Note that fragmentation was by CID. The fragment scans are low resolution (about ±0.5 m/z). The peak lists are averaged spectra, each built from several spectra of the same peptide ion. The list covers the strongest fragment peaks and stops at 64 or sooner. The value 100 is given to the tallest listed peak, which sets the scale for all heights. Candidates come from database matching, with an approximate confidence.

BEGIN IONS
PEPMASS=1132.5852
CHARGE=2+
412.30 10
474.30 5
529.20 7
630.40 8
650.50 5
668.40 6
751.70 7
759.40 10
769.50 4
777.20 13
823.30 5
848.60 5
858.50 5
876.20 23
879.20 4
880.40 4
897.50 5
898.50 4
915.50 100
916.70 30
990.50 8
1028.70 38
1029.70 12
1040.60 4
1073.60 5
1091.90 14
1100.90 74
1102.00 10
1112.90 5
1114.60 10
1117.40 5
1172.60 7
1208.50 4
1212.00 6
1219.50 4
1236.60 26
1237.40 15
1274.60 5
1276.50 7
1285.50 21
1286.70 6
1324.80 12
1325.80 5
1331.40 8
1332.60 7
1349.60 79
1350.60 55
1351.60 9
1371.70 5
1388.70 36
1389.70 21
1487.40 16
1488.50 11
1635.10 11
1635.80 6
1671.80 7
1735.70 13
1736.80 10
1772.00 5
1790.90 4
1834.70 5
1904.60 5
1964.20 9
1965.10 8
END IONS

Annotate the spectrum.
y8 915.50, b11 1349.60, b11 isotope 1350.60, y9 1028.70, y12 1388.70, b10 1236.60, b7 876.20, y12 isotope 1389.70, b10 isotope 1237.40, y15 1735.70, b6 777.20, y9 isotope 1029.70, y14 1635.10, b6-H2O 759.40, b3-H2O 412.30, y15 isotope 1736.80, y17 1964.20, b8 990.50, y17 isotope 1965.10, b11-H2O 1331.40, b5 630.40, b4 529.20, y11 1274.60, b7-H2O 858.50, y8-H2O 897.50, y12-NH3 1371.70, y4 474.30, b10-NH3 1219.50, a10 1208.50, b15 1790.90

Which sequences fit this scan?
HYEVTFVNM[+15.9949]VLPNTELITK (99%)